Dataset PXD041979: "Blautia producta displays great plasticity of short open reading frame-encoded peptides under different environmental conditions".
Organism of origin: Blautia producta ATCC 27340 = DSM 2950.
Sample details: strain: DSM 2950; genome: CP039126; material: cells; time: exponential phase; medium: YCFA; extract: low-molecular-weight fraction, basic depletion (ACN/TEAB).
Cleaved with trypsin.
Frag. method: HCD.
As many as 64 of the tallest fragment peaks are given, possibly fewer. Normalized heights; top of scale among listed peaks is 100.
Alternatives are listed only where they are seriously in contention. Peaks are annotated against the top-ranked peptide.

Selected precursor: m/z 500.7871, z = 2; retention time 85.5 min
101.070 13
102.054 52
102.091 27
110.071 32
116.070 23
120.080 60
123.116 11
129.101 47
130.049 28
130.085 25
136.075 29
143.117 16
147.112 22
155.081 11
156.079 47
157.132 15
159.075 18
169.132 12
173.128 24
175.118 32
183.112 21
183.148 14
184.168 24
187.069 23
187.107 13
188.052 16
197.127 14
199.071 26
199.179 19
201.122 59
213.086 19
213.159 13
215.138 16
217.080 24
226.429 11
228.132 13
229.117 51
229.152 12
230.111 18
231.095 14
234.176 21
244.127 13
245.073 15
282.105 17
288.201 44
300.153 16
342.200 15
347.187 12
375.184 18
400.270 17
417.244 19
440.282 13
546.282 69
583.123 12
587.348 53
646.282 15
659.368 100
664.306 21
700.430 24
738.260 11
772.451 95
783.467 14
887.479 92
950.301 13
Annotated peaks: 175.118 = y1, 288.201 = y2, 417.244 = y3, 546.282 = y4, 659.368 = y5, 772.451 = y6, 887.479 = y7, 229.117 = b2, 342.200 = b3, 201.122 = a2, 102.054 = imm. E
Call: IDIIEELR (confidence 99%)
Matched intensity: 37%
From protein: Helix-turn-helix domain-containing protein (GXM18_09095, A0ABX6JFB6)
Location: 6-13
Protein's organism: Blautia producta
Measured neutral mass: 999.560 Da